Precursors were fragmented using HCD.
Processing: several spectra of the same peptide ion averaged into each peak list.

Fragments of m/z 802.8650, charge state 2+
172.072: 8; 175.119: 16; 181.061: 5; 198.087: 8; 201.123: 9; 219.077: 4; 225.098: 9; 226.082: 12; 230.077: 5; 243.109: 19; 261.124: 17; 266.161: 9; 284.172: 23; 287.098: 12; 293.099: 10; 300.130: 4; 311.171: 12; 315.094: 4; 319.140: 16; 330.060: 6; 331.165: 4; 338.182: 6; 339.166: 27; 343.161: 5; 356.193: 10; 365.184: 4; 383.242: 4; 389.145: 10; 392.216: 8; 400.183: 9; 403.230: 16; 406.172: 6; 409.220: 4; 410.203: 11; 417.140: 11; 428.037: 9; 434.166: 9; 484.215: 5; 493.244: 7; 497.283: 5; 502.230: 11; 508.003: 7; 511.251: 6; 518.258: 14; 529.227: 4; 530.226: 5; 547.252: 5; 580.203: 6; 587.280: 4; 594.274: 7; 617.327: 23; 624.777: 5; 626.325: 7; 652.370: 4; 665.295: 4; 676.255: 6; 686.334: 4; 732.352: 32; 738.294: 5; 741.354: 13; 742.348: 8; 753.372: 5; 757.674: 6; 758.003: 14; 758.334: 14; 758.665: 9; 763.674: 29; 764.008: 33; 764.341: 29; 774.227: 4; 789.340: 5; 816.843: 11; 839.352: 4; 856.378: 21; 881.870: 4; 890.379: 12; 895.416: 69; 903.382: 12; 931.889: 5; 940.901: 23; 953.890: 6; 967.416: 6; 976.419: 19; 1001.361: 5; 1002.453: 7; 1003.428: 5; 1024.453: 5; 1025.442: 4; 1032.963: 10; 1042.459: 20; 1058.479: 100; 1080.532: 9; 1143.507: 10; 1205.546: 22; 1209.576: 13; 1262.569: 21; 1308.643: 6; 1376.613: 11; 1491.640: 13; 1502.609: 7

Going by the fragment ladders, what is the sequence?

From precursor m/z 802.8650 and charge 2+, the neutral mass comes to 1603.715 Da.

From a start of water plus a proton (19.018), the y ions read from the C-terminal end:
y1 175.119: +156.101 = R
y3 403.230: +228.111 = a gap consistent with D + L/I, or E + V, or M + P
y4 518.258: +115.028 = D
y5 617.327: +99.069 = V
y6 732.352: +115.025 = D
y7 895.416: +163.064 = Y
y8 1058.479: +163.063 = Y
y9 1205.546: +147.067 = F
y10 1262.569: +57.023 = G
y11 1376.613: +114.044 = N
y12 1491.640: +115.027 = D
Intact peptide (MH+) less the final y ion: 113.08 = L/I

b-ion series, N-terminus onward, starting at 1.007 (a proton):
b(n) 343.161: +342.154 = unidentified residues
b(n) 400.183: +57.022 = G
b(n) 547.252: +147.069 = F

The steps fix LDNGFYYDVD(228.111 Da)R, where a mass stands for residues that they leave open. L = Leu or Ile.

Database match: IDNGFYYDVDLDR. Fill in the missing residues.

228.111 Da is LD, whose residues add up to 228.111.
Peptide mass: 1603.715 Da (calculated).

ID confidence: 0.99
Assignments: 175.12 = y1, 403.23 = y3, 518.26 = y4, 617.33 = y5, 732.35 = y6, 895.42 = y7, 1058.48 = y8, 1205.55 = y9, 1262.57 = y10, 1376.61 = y11, 1491.64 = y12, 343.16 = b3, 400.18 = b4, 547.25 = b5, 594.27 = y9-H2O 2+, 530.23 = b5-NH3, 201.12 = a2, 287.10 = int(DNG), 319.14 = int(NGF), 434.17 = int(DNGF)